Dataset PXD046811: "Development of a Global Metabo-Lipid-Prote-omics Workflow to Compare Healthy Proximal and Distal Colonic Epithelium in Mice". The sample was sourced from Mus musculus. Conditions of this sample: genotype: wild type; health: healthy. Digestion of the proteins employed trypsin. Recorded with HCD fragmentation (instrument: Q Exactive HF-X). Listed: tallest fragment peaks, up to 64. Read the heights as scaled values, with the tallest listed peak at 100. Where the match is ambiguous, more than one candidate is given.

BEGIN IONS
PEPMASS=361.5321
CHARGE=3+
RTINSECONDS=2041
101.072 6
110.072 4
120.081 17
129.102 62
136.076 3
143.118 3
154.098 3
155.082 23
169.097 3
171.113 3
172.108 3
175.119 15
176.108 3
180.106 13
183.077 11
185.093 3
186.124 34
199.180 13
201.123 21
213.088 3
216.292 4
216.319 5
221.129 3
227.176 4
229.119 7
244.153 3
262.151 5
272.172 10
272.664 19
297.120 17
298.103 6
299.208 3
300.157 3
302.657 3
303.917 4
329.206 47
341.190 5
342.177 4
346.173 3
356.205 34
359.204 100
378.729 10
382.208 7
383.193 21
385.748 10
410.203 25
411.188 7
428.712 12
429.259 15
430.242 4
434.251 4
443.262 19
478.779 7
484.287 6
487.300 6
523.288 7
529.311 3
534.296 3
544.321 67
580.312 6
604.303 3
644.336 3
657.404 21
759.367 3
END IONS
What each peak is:
175.119: y1 +R
272.172: y2 +P
529.311: y4 +KE
644.336: y5 +D
759.367: y6 +D
428.712: y7^2 +P
227.176: b2 +LL
199.180: a2
Best match: LLPDDKEPR (uncertain, 45%) or ILPDDKEPR (uncertain, 45%)